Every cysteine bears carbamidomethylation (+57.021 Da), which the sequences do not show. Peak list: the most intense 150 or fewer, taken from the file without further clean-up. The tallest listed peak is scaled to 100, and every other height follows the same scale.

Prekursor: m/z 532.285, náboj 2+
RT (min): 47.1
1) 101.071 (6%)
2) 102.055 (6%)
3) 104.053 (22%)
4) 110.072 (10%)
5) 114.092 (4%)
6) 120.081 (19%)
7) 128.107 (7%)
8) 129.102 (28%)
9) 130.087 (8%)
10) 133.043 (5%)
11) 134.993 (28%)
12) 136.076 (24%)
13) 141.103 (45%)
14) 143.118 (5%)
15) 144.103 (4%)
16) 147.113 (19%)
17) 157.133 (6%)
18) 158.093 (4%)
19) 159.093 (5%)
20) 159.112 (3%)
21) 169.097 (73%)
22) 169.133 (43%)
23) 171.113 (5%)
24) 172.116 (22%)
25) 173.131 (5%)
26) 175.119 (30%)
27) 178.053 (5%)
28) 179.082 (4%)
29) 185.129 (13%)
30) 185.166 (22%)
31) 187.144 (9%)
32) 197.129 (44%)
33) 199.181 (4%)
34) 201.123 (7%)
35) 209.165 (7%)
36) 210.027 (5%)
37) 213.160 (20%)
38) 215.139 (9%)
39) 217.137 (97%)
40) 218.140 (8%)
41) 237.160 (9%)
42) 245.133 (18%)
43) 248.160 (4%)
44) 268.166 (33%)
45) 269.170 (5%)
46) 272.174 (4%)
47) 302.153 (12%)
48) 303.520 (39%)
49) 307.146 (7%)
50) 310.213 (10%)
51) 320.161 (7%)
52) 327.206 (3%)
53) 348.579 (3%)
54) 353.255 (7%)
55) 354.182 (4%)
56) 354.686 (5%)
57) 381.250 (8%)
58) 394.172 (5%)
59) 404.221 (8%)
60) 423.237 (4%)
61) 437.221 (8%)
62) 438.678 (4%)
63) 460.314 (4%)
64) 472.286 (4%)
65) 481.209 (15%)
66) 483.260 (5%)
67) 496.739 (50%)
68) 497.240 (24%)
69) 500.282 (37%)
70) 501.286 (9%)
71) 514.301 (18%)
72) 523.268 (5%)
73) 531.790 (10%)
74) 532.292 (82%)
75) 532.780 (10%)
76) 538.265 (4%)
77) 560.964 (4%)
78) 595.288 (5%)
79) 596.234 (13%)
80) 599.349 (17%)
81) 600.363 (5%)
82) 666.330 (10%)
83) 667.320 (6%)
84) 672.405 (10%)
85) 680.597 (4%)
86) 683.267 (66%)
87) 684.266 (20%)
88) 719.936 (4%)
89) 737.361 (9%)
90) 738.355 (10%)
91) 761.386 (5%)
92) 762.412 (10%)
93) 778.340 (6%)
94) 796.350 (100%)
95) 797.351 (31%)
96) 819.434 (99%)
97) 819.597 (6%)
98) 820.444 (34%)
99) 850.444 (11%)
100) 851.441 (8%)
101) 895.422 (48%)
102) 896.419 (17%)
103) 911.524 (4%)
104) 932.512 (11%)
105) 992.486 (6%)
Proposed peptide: MIGYVPIDR (very strong)
PTMs: none; Monoisotopic mass: 1062.5532 Da; Share of listed intensity explained: 26%
Labelled peaks: 819.434 y7, 217.137 a2, 500.282 y4, 820.444 y7 iso1, 175.119 y1, 136.076 Imm-Y, 104.053 Imm-M, 245.133 b2, 599.349 y5, 302.153 b3, 932.512 y8, 762.412 y6, 310.213 internal-VPI, 501.286 y4 iso1, 218.140 a2 iso1, 320.161 internal-GYV, 483.260 y4-17, 158.093 y1-17

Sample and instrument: The sample is from Cohnella sp. Digested with trypsin. Acquisition: HCD on Q Exactive HF.